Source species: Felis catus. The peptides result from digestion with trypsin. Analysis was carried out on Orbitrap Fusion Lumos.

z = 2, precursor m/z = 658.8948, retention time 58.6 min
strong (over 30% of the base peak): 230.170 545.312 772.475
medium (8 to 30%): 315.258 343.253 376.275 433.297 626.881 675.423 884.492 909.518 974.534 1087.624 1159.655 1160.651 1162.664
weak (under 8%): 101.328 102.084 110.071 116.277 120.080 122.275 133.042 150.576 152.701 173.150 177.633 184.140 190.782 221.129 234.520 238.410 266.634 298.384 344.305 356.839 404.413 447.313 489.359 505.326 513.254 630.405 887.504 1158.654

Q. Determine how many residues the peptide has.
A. It contains 8 residues.

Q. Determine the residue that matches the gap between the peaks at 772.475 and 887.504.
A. The residue mass of aspartate (D) is 115.027, which matches the gap of 115.029.

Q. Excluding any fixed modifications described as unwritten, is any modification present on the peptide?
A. Reportable modification: yes; a TMT 6/10/11-plex tag on the N-terminus and a TMT 6/10/11-plex tag on K8.

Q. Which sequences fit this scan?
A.
1. (+229.16)-LSDIPEGK(+229.16), fairly high, 95%

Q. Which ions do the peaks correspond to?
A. y1+ = 376.275, y2+ = 433.297, y5+ = 772.475, y6+ = 887.504, y7+ = 974.534, b1+ = 343.253, b3+ = 545.312, b6+ = 884.492, a1+ = 315.258, tag ion = 230.170

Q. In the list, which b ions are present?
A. b1, b3 and b6.

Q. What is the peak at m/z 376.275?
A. mz=376.275; ion=y1+; description=the last residue (K), charge 1+

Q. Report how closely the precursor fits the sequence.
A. Theoretical m/z 658.8949; mass error -0.2 ppm.